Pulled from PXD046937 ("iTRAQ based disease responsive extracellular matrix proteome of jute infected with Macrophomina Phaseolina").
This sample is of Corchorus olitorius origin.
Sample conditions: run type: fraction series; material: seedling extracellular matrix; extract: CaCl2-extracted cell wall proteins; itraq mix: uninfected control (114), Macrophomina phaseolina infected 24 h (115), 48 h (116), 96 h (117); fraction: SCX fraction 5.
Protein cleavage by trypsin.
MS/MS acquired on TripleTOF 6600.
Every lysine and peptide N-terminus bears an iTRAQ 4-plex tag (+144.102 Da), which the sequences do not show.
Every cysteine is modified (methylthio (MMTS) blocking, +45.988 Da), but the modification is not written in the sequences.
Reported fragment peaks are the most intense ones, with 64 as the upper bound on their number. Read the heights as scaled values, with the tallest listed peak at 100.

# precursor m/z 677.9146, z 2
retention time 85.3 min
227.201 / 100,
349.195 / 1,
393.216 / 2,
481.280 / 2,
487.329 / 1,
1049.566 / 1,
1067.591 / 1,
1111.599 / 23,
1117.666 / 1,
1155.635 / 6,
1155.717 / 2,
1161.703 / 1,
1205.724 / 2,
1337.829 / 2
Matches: none found